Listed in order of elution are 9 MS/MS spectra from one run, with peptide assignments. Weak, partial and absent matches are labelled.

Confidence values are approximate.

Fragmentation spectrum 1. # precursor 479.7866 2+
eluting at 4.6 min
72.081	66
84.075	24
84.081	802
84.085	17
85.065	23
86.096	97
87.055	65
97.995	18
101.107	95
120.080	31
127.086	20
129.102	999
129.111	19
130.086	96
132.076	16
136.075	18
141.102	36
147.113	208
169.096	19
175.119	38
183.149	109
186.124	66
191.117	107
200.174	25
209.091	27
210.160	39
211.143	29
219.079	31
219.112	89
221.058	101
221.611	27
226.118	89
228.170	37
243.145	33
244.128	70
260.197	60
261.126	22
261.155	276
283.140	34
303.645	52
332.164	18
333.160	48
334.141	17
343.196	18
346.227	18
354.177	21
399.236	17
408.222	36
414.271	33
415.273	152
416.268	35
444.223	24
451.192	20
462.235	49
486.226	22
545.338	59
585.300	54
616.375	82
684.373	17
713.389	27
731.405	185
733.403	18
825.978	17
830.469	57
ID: KVDAGGK[+57.0215]VK
Match probability: 60%
Not ruled out: something else - 40%
Annotated peaks: y_1-H2O 129.102, K-NH3 immonium 84.081, y_1 147.113, y_7 731.405, y_1-NH3 130.086, a_1 101.107, y_6 616.375, V immonium 72.081, y_5 545.338, y_8 830.469, b_2-H2O 210.160, b_2 228.170, y_3-NH3 414.271, b_2-NH3 211.143, b_7 713.389, a_2 200.174, b_3 343.196, internal GGK[+57.0215]V 399.236

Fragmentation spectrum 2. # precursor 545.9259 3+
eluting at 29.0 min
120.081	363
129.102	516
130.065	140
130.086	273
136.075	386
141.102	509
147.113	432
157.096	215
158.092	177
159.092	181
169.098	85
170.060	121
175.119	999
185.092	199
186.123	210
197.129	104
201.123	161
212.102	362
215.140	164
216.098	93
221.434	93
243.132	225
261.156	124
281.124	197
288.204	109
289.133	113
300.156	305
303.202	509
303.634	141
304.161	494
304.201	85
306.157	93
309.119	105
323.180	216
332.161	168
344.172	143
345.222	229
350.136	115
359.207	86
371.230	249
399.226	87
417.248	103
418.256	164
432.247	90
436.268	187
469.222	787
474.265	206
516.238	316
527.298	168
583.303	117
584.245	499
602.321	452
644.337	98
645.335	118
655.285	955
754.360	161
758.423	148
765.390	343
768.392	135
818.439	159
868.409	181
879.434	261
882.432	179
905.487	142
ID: K[+57.0215]HIM[+15.9949]GQNVADYMR
Match probability: 65%
Not ruled out: KH[+57.0215]IM[+15.9949]GQNVADYMR - 15%; [+57.0215]-KHIM[+15.9949]GQNVADYMR - 10%
Protein: Large ribosomal subunit protein uL18 (RPL5, P46777)
Residues: 197-209
Annotated peaks under the best match: y_1 175.119, y_5 655.285, y_3 469.222, y_4 584.245, Y immonium 136.075, b_2 323.180, b_3 436.268, y_7 868.409, b_7 882.432, y_1-NH3 158.092, b_3-H2O 418.256, y_6 754.360, b_6 768.392, b_4 583.303, internal ADY 350.136, y_2-NH3 289.133, y_2 306.157

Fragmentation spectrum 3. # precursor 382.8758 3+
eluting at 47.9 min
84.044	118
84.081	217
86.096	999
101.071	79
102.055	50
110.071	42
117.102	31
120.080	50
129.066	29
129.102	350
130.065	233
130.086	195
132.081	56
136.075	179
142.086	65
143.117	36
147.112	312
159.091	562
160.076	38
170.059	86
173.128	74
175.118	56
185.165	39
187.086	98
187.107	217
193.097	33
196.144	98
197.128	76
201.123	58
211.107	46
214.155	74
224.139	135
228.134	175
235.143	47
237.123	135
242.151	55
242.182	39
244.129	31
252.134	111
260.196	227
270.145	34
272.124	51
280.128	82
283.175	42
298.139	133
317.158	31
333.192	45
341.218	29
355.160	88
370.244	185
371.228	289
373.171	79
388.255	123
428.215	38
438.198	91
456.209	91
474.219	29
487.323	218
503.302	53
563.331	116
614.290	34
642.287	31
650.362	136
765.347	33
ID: EK[+58.0055]GTWVQLK
Match probability: 75%
Not ruled out: something else - 25%
Annotated peaks: L/I immonium 86.096, W immonium 159.091, y_1-H2O 129.102, y_1 147.112, y_3-NH3 371.228, y_2 260.196, y_4 487.323, K-NH3 immonium 84.081, y_1-NH3 130.086, y_3-H2O 370.244, internal VQ 228.134, b_2-H2O 298.139, y_3 388.255, E-H2O immonium 84.044, b_3++ 187.086, b_4-H2O 456.209, b_3-H2O 355.160, b_3 373.171, Q immonium 101.071, internal QL-CO 214.155, internal QL 242.151, a_1 102.055, b_5-H2O 642.287, internal K[+58.0055]G 244.129, internal VQL 341.218, b_4 474.219

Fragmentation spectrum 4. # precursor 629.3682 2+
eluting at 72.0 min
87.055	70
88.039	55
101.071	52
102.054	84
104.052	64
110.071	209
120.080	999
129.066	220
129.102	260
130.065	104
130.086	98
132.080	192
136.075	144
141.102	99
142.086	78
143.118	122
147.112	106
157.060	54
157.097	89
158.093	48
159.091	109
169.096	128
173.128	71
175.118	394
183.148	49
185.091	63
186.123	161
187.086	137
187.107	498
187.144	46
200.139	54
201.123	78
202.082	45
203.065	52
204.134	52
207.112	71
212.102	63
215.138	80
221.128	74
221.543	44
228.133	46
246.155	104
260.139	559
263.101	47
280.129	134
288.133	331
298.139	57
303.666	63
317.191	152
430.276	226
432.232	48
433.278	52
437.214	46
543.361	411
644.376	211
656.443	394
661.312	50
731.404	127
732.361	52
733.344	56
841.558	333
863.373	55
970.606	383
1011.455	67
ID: TWEK[+57.0215]LLLAAR
Match probability: 90%
Annotated peaks: a_2 260.139, y_5 543.361, y_6 656.443, y_1 175.118, y_8 970.606, y_7 841.558, b_2 288.133, y_4 430.276, y_3 317.191, W immonium 159.091, y_2 246.155, E immonium 102.054, y_1-NH3 158.093

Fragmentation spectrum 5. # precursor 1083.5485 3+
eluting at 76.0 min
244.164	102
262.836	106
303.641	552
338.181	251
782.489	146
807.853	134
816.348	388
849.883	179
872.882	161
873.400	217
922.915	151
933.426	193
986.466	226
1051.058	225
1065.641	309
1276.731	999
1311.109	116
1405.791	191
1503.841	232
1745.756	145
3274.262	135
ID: SLHHTQNDHFQNDGIVQPNPSVLIGNPIR with an M+1 precursor
Match probability: 85%
Not ruled out: something else - 15%
Protein: Probable helicase with zinc finger domain (HELZ, P42694)
Residues: 1132-1160
Annotated peaks: y_12 1276.731, b_14++ 816.348, y_10 1065.641, b_3 338.181, y_14 1503.841, b_17++ 986.466, b_8 933.426, b_15++ 872.882, y_7 782.489, b_14-NH3++ 807.853

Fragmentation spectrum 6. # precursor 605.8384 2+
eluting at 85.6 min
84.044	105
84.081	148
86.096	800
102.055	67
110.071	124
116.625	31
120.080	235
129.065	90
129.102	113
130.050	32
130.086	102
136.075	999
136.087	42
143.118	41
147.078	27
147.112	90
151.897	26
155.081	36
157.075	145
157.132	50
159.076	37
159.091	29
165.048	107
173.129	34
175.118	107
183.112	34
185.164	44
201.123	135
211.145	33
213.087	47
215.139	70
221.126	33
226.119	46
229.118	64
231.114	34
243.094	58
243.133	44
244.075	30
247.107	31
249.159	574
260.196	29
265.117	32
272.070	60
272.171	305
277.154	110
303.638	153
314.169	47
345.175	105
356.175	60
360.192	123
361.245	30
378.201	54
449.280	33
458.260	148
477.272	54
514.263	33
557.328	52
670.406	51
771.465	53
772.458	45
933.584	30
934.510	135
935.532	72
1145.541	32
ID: YLYTLVITD[-18.0106]K
Match probability: 70%
Not ruled out: something else - 30%
Annotated peaks: Y immonium 136.075, L/I immonium 86.096, a_2 249.159, y_4 458.260, K-NH3 immonium 84.081, internal LYT-H2O 360.192, y_1-H2O 129.102, b_2 277.154, y_3 345.175, y_1-NH3 130.086, y_1 147.112, internal TL 215.139, internal YTLV 477.272, internal LYT 378.201, y_7 771.465, y_5 557.328, y_6 670.406, y_2-H2O 226.119, internal YT 265.117, internal YT-H2O 247.107

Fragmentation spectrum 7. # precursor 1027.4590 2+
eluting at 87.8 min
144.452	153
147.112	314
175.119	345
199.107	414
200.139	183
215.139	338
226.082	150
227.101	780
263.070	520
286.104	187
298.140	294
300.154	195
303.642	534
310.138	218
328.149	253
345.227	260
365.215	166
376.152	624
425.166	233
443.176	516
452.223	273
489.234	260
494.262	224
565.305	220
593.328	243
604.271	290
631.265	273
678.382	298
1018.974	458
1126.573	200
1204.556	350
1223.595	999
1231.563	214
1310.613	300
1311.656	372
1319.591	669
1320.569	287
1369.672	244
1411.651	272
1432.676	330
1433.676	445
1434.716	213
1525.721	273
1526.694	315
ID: EAPETDTSPSLW[+31.9898]DVEFAK
Match probability: 85%
Not ruled out: something else - 15%
Protein: Small ribosomal subunit protein mS31 (MRPS31, Q92665)
Residues: 267-284
Annotated peaks: y_10 1223.595, internal PETD 443.176, y_13 1526.694, y_1 147.112, y_11 1310.613, b_3 298.140, y_12 1411.651, internal PET 328.149, y_5 593.328, y_4 494.262, internal PET-H2O 310.138, y_2-H2O 200.139, y_3 365.215

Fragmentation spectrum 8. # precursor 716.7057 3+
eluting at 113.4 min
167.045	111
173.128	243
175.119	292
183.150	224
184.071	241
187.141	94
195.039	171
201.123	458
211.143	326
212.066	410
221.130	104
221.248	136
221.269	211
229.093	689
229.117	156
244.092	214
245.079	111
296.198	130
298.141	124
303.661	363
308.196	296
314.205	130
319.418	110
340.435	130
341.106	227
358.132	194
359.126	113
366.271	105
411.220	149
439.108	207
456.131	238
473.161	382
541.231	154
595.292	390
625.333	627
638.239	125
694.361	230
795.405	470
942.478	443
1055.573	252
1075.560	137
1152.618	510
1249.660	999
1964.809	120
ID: NNEDISIIPPLFTVSVD[-18.0106]HR
Match probability: 70%
Not ruled out: NNEDISIIPPLFTVS[-18.0106]VDHR - 15%
Protein: Translocon-associated protein subunit delta (SSR4, P51571)
Residues: 121-139
Annotated peaks under the best match: y_11 1249.660, b_2 229.093, y_11++ 625.333, y_10 1152.618, y_7 795.405, internal IS 201.123, y_8 942.478, b_2-NH3 212.066, y_5 595.292, b_4 473.161, internal IP 211.143, internal IPP 308.196, y_1 175.119, y_9 1055.573, internal IS-CO 173.128, b_4-NH3 456.131, y_6 694.361, b_3-NH3 341.106, internal IP-CO 183.150, internal NE 244.092, b_3 358.132, internal DI 229.117, b_10-H2O 1075.560, internal ISI 314.205, internal ISI-H2O 296.198

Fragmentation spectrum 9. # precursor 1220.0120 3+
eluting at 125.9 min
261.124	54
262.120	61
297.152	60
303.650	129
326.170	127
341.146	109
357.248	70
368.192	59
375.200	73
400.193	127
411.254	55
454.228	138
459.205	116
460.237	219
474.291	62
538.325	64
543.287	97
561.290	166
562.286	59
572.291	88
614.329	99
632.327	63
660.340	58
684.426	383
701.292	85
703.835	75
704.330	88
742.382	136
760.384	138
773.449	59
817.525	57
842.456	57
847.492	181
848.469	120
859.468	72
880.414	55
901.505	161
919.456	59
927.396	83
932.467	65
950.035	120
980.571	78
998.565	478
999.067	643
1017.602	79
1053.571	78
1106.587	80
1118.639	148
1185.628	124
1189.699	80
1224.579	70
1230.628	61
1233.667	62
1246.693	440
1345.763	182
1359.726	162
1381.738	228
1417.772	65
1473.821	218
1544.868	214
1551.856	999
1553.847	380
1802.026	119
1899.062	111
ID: MRPLPPVGDVRLELSPPPPLLPVPVVSGSPVGSSGR with an M+2 precursor
Match probability: 60%
Not ruled out: something else - 40%
Annotated peaks: y_21++ 13C 999.067, y_21++ 998.565, y_15 1381.738, y_30-H2O++ 1473.821, y_19++ 901.505, y_13 1185.628, b_8 848.469, y_20++ 950.035, y_19 1802.026, y_20 1899.062, b_7-H2O 773.449, y_6 562.286

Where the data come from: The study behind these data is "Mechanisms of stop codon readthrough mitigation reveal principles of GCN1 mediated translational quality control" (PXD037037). Organisms in this study: Caenorhabditis elegans and Homo sapiens. The protein sample was treated with trypsin for digestion. The fragmentation method was HCD, and the measurements were made on Q Exactive HF.